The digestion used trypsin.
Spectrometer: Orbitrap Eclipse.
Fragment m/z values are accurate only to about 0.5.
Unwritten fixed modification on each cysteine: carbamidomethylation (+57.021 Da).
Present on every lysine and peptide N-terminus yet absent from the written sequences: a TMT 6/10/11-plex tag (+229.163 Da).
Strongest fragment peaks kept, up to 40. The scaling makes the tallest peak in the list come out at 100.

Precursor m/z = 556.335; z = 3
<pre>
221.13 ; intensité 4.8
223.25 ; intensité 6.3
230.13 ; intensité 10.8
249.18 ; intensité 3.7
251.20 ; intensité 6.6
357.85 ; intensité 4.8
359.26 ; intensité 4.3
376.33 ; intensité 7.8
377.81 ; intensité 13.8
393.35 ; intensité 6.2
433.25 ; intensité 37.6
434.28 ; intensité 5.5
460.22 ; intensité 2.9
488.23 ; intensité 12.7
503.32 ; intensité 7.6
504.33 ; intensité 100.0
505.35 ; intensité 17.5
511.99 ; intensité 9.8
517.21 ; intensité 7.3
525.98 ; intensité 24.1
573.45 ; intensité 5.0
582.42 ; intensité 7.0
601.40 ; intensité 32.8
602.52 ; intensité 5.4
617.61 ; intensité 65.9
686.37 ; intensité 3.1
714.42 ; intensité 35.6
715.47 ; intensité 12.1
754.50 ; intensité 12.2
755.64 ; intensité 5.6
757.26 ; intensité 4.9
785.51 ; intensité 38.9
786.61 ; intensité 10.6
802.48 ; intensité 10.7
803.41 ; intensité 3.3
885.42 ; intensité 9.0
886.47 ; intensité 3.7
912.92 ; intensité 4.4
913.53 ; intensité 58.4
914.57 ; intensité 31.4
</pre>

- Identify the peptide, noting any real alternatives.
  EELLAQHLAGK (prob. 99%)

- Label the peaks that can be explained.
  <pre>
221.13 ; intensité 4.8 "n/a"
223.25 ; intensité 6.3 "n/a"
230.13 ; intensité 10.8 "n/a"
249.18 ; intensité 3.7 "n/a"
251.20 ; intensité 6.6 "n/a"
357.85 ; intensité 4.8 "n/a"
359.26 ; intensité 4.3 "n/a"
376.33 ; intensité 7.8 "y1"
377.81 ; intensité 13.8 "y5 2+"
393.35 ; intensité 6.2 "b5 2+"
433.25 ; intensité 37.6 "y2"
434.28 ; intensité 5.5 "y2 isotope"
460.22 ; intensité 2.9 "a2"
488.23 ; intensité 12.7 "b2"
503.32 ; intensité 7.6 "n/a"
504.33 ; intensité 100.0 "y3"
505.35 ; intensité 17.5 "y3 isotope"
511.99 ; intensité 9.8 "n/a"
517.21 ; intensité 7.3 "n/a"
525.98 ; intensité 24.1 "b7 2+"
573.45 ; intensité 5.0 "n/a"
582.42 ; intensité 7.0 "b8 2+"
601.40 ; intensité 32.8 "b3"
602.52 ; intensité 5.4 "b3 isotope"
617.61 ; intensité 65.9 "y4 or b9 2+"
686.37 ; intensité 3.1 "n/a"
714.42 ; intensité 35.6 "b4"
715.47 ; intensité 12.1 "b4 isotope"
754.50 ; intensité 12.2 "y5"
755.64 ; intensité 5.6 "y5 isotope"
757.26 ; intensité 4.9 "n/a"
785.51 ; intensité 38.9 "b5"
786.61 ; intensité 10.6 "b5 isotope"
802.48 ; intensité 10.7 "n/a"
803.41 ; intensité 3.3 "n/a"
885.42 ; intensité 9.0 "n/a"
886.47 ; intensité 3.7 "n/a"
912.92 ; intensité 4.4 "n/a"
913.53 ; intensité 58.4 "b6"
914.57 ; intensité 31.4 "b6 isotope"
</pre>

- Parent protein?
  Epiplakin (Eppk1, Q8R0W0), residues 2661 to 2671.

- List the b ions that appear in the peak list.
  b2, b3, b4, b5, b6, b7 and b8.

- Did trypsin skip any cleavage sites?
  It has none.